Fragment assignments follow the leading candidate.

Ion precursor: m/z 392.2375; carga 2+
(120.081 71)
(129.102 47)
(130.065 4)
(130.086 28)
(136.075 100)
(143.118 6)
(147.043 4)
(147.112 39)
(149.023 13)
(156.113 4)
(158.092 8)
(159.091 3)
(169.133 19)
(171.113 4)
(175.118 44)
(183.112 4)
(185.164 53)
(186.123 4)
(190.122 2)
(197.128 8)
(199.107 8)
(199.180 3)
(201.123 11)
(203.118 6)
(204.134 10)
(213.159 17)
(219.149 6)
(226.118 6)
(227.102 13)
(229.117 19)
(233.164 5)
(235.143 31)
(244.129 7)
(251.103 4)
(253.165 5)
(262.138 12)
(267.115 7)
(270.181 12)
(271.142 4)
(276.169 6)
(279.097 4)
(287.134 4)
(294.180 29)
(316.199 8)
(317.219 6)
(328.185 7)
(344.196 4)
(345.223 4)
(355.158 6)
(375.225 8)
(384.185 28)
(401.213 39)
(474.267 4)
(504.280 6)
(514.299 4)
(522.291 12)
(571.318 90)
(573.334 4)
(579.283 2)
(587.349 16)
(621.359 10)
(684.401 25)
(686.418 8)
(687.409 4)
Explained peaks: 158.092 (y1-NH3) | 175.118 (y1) | 185.164 (a2) | 213.159 (b2) | 270.181 (b3) | 287.134 (y2-NH3) | 384.185 (y3-NH3) | 401.213 (y3) | 514.299 (y4) | 571.318 (y5) | 684.401 (y6)
Call: VLGIPER
Estimated confidence: confident, 98%
Lower-ranked matches: none
Modifications: none; Chemical formula: C35H62N10O10; Explained intensity: 33%; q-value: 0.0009; Protein: X-linked retinitis pigmentosa GTPase regulator (Rpgr, Q9R0X5); Position in protein: 238-244; Precursor neutral mass: 782.460 Da

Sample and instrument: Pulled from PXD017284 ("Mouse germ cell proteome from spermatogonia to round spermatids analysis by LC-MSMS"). Species: Mus musculus. Conditions of this sample: material: male germ cells; fraction: fraction 3. enzyme=trypsin. Peptides were fragmented with HCD and the spectra were recorded on Q Exactive HF.